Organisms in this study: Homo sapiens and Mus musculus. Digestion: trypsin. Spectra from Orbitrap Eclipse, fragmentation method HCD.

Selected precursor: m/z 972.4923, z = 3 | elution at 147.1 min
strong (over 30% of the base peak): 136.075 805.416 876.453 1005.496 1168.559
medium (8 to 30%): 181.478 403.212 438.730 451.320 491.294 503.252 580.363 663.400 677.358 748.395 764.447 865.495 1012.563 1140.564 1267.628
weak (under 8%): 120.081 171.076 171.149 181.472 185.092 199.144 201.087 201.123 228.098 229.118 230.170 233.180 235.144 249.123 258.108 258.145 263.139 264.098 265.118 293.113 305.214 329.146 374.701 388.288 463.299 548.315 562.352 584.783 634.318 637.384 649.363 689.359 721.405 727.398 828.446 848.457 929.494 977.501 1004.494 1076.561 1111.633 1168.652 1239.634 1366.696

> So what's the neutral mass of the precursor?
Take the m/z, subtract 1.00728, multiply what remains by 3, and you get 2914.455 Da.

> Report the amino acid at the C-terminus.
It is lysine (K).

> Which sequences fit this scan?
(tmtpro)-WGEAGAEYVVESTGVFTTM(ox)EK(tmtpro) (high)

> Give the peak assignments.
  1005.496 b(7)
  136.075 Imm-Y
  1168.559 b(8)
  805.416 b(5)
  876.453 b(6)
  677.358 b(3)
  748.395 b(4)
  451.320 y(1)
  580.363 y(2)
  1267.628 b(9)
  491.294 b(1)
  865.495 y(5)-CH4SO
  1012.563 y(6)-CH4SO
  663.400 y(3)-CH4SO
  764.447 y(4)-CH4SO
  1140.564 a(8)
  305.214 intact tag
  727.398 y(3)
  828.446 y(4)
  977.501 a(7)
  848.457 a(6)
  120.081 Imm-F
  201.087 int. EA
  929.494 y(5)
  258.108 int. GEA
  1076.561 y(6)
  1366.696 b(10)
  463.299 a(1)
  229.118 int. VE
  235.144 int. YV-CO
  548.315 b(2)
  562.352 y(2)-H2O
  1168.652 y(8)-CH4SO
  263.139 int. YV
  649.363 a(3)
  201.123 int. VE-CO
  1239.634 a(9)
  171.149 int. VV-CO
  265.118 int. EY-CO
  293.113 int. EY
  249.123 int. FT
  329.146 int. EAGA
  258.145 int. TGV
  199.144 int. VV
  1111.633 y(7)-CH4SO